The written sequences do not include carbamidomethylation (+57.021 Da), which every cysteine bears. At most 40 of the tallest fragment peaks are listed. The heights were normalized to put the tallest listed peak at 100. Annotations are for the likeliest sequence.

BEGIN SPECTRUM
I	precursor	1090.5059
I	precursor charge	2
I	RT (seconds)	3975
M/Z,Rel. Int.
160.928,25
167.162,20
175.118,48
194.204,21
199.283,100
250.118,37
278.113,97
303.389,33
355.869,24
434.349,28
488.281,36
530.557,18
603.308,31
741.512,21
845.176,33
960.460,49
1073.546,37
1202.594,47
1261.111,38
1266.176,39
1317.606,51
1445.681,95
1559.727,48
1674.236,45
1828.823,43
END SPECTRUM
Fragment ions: 175.118 is y1+; 488.281 is y4+; 603.308 is y5+; 960.460 is y8+; 1073.546 is y9+; 1202.594 is y10+; 1317.606 is y11+; 1445.681 is y12+; 278.113 is b2+; 250.118 is a2+
Best hit: NYESQIQDEILEDDIAER (high)
Mods: none; Molecular formula: C91H142N24O38; Protein match: Titin (A0A5K4F423); Location: 7710-7727; Measured neutral mass: 2178.997 Da; Residues the ladder does not order: N1-Y2, E3-I6, L11-D13, I15-E17

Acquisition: The sample material stems from Schistosoma mansoni. Experimental condition: material: esophageal fragment of adult worm; time: adult, 45 days after mouse infection. Protease: trypsin. Analysis was carried out on Q Exactive HF.